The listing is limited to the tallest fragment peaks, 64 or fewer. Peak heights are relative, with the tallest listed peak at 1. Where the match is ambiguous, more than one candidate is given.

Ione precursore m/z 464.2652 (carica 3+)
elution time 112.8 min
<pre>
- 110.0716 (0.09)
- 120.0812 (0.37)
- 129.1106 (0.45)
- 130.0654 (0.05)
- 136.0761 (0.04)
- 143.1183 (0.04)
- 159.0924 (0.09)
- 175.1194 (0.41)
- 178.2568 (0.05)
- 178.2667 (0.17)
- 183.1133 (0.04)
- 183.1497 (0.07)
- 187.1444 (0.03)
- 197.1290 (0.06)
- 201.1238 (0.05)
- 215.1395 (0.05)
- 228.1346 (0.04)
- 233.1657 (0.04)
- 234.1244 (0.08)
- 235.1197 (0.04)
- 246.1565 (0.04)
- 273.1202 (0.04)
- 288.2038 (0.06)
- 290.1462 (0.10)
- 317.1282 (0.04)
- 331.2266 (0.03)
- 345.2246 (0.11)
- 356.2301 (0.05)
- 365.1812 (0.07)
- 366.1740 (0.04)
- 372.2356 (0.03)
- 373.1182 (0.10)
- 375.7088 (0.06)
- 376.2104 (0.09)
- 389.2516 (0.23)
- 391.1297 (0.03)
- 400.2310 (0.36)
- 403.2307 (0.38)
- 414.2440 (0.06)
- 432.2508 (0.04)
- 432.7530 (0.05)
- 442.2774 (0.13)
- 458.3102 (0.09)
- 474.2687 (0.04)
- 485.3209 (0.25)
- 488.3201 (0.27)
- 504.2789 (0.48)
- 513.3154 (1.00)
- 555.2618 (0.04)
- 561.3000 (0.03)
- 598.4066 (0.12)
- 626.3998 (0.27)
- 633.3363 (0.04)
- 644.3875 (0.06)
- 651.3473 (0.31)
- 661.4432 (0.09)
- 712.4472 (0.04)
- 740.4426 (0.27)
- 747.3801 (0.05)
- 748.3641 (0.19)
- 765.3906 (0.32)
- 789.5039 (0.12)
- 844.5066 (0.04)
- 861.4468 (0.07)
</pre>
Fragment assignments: 120.0812 -> imm(F), 175.1194 -> y1, 187.1444 -> TL-CO internal, 197.1290 -> TL-H2O internal, 215.1395 -> TL internal, 228.1346 -> LN internal, 273.1202 -> y2-NH3, 290.1462 -> y2, 372.2356 -> a4, 400.2310 -> b4, 403.2307 -> y3, 485.3209 -> a5, 504.2789 -> y4, 513.3154 -> b5, 598.4066 -> a6, 626.3998 -> b6, 633.3363 -> y5-H2O, 651.3473 -> y5, 712.4472 -> a7, 740.4426 -> b7, 747.3801 -> y6-H2O, 748.3641 -> y6-NH3, 765.3906 -> y6, 861.4468 -> y7-NH3
Potential peptides:
#1 RTAALLNFTLDR: firm, 99%
Modified residues: none
Formula: C61H103N19O18
Bonds covered: 8 of 11
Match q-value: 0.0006
From protein: Hypothetical conserved protein (RHE_PF00026, Q2JZR6)
Position in protein: 80-91
Species: Rhizobium etli
Precursor neutral mass: 1389.774 Da
Residues whose order the peaks leave open: R1-A4

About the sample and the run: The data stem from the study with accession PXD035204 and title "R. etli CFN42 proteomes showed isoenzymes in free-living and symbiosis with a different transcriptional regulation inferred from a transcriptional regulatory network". This one is from Rhizobium etli CFN 42. Proteolysis was carried out with trypsin. Acquired on LTQ with HCD.